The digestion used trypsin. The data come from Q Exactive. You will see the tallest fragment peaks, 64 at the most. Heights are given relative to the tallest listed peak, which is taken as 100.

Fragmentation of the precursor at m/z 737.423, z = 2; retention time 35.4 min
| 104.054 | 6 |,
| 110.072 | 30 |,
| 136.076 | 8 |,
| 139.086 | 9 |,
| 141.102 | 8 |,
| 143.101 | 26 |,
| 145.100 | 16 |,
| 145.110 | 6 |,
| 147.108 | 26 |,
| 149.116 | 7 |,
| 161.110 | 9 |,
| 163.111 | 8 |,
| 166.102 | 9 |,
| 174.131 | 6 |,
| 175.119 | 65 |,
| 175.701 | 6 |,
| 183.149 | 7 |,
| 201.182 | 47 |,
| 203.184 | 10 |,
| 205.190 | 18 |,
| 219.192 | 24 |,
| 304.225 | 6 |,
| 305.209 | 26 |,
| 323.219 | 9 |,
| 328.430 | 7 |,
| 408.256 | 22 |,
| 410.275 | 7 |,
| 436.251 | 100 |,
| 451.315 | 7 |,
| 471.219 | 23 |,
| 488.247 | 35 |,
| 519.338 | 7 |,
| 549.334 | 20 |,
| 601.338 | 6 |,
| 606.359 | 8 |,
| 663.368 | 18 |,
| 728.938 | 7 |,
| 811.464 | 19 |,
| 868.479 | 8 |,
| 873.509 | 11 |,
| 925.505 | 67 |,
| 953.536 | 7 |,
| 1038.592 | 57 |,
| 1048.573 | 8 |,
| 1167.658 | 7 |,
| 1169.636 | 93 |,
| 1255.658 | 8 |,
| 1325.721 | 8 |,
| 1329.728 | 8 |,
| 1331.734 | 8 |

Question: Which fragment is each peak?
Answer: imm(M) (104.054); y1 (175.119); cleaved tag (305.209); a1 (408.256); b1 (436.251); y4-NH3 (471.219); y4 (488.247); b2 (549.334); y5 (601.338); b3 (606.359); b4 (663.368); y7 (811.464); y8 (868.479); b6 (873.509); y9 (925.505); y10 (1038.592)

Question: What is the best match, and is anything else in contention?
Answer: (itraq8)-MIGGPILPSER (0.99)

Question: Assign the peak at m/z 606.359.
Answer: The peak at m/z 606.359 belongs to b3, i.e. the first 3 residues (MIG), charge 1+.

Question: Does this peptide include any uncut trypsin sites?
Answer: None were missed.

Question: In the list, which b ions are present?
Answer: b1, b2, b3, b4 and b6.